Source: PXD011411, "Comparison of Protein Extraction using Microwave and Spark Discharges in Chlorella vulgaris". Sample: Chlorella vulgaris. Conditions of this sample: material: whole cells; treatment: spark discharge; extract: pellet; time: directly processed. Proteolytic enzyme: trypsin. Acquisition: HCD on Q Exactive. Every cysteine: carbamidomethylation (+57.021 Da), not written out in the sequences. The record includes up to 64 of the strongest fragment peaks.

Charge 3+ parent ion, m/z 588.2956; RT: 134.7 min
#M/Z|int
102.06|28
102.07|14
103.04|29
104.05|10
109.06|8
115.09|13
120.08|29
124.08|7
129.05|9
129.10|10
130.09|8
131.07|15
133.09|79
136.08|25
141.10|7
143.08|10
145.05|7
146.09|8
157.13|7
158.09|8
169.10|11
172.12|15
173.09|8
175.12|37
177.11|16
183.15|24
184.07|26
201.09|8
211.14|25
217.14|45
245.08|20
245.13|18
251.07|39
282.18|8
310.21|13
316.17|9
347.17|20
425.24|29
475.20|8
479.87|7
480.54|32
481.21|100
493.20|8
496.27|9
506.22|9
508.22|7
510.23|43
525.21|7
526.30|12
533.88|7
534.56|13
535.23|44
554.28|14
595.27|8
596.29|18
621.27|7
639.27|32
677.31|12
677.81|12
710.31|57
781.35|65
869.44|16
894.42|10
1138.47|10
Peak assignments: 175.12 = y1, 347.17 = y3, 510.23 = y4, 639.27 = y5, 710.31 = y6, 781.35 = y7, 894.42 = y8, 245.13 = b2, 316.17 = b3, 526.30 = b5, 869.44 = b8, 158.09 = y1-NH3, 493.20 = y4-NH3, 621.27 = y5-H2O, 217.14 = a2, 282.18 = int(IAP), 310.21 = int(PLV), 425.24 = int(PLVD), 554.28 = int(PLVDE), 102.06 = Imm-E, 104.05 = Imm-M, 136.08 = Imm-Y
Peptide matches:
1) MIAPLVDEIAAEYGDR - 99%
Chemical formula: C77H123N19O26S
Precursor error: +2.4 ppm
Backbone bonds with an ion: 10 of 15
Source protein: Thioredoxin domain-containing protein (D9Q98_004312, A0A9D4TS18)
Protein positions: 93-108
Organism: Chlorella vulgaris
Precursor neutral mass: 1761.865 Da